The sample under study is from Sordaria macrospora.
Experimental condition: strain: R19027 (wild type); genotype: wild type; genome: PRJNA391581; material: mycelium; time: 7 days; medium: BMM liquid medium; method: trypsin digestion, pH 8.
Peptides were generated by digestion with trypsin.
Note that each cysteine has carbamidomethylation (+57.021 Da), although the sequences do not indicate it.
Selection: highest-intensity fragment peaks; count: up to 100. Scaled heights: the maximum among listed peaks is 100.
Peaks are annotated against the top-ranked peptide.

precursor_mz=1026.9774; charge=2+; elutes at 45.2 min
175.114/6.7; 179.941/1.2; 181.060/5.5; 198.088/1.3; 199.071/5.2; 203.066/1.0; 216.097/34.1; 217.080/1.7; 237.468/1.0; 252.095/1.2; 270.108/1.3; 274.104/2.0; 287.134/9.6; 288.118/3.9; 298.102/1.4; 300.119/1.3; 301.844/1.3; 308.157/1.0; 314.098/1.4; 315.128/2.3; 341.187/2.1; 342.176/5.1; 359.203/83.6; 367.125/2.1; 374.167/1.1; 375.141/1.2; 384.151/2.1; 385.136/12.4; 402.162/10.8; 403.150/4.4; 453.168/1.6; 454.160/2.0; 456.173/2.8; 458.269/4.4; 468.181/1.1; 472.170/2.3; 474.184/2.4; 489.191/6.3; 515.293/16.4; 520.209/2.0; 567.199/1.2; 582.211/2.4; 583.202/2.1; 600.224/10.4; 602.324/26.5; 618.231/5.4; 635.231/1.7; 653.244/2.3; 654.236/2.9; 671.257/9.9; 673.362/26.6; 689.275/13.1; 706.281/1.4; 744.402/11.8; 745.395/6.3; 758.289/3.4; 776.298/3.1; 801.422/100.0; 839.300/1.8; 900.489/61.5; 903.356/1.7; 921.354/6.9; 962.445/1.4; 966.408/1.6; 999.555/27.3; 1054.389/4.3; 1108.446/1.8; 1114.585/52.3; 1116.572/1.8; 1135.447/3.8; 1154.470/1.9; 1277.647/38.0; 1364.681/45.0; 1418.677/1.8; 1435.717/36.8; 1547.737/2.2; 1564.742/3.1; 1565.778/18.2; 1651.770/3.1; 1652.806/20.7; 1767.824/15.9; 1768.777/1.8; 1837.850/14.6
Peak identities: 359.203 (y3 +PSR) | 458.269 (y4 +V) | 515.293 (y5 +G) | 602.324 (y6 +S) | 673.362 (y7 +A) | 744.402 (y8 +A) | 801.422 (y9 +G) | 900.489 (y10 +V) | 999.555 (y11 +V) | 1114.585 (y12 +D) | 1277.647 (y13 +Y) | 1364.681 (y14 +S) | 1435.717 (y15 +A) | 1564.742 (y16 +E) | 1651.770 (y17 +S) | 1837.850 (y19 +AD) | 216.097 (b2 +SQ) | 287.134 (b3 +A) | 402.162 (b4 +D) | 489.191 (b5 +S) | 618.231 (b6 +E) | 689.275 (b7 +A) | 776.298 (b8 +S) | 1054.389 (b10 +YD) | 341.187 (y3-H2O) | 342.176 (y3-NH3) | 1418.677 (y15-NH3) | 1547.737 (y16-NH3) | 198.088 (b2-H2O) | 199.071 (b2-NH3) | 270.108 (b3-NH3) | 384.151 (b4-H2O) | 385.136 (b4-NH3) | 472.170 (b5-NH3) | 600.224 (b6-H2O) | 671.257 (b7-H2O) | 758.289 (b8-H2O) | 921.354 (b9-H2O) | 1135.447 (b11-H2O) | 374.167 (a4) | 203.066 (int. DS) | 217.080 (int. SE) | 274.104 (int. ADS) | 288.118 (int. SEA) | 315.128 (int. QAD)
Proposed peptide: SQADSEASYDVVGAASGVPSR (high)
Modifications: none
Chemical formula: C84H133N25O35
Mass error: +0.3 ppm
Matched intensity: 85%
Bonds covered: 17 of 20
Protein match: BSD domain-containing protein (SMACR_06329, A0A8S8ZWI4)
Residues: 408-428
Residues the ladder does not order: S1-Q2, P19-R21